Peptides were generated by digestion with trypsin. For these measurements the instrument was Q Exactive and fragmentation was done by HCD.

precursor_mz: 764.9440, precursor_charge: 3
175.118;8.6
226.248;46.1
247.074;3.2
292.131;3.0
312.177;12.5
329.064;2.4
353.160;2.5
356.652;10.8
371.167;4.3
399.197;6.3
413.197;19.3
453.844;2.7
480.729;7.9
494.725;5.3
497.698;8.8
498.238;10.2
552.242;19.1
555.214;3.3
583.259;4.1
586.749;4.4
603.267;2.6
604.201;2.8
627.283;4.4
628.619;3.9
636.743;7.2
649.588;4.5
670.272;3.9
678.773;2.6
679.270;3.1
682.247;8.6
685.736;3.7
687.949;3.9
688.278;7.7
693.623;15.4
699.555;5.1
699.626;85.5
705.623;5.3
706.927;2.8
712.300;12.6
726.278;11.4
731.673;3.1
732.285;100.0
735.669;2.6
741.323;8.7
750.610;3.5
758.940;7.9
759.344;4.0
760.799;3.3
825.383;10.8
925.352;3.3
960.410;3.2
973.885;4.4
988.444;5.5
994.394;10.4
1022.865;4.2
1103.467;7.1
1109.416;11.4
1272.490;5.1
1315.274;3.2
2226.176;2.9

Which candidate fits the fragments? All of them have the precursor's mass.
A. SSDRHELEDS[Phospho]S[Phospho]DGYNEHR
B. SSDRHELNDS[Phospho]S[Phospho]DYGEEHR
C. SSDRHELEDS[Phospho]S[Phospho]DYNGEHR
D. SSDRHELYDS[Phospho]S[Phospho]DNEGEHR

D, which is SSDRHELYDS[Phospho]S[Phospho]DNEGEHR. b and y ions with a match: 8 for A, 9 for B, 9 for C and 16 for D.

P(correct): 99%
Fragment ions:
* 175.118 = y1
* 292.131 = b5²⁺
* 312.177 = y2
* 356.652 = b6²⁺
* 371.167 = y6²⁺
* 413.197 = b7²⁺
* 494.725 = b8²⁺
* 498.238 = y4
* 552.242 = b9²⁺
* 583.259 = b5
* 586.749 = b10-H3PO4²⁺
* 604.201 = y10-H3PO4²⁺
* 627.283 = y5
* 685.736 = y11-H3PO4²⁺
* 712.300 = b6
* 732.285 = parent-H3PO4³⁺
* 741.323 = y6
* 758.940 = parent-H2O³⁺
* 825.383 = b7
* 988.444 = b8
* 1103.467 = b9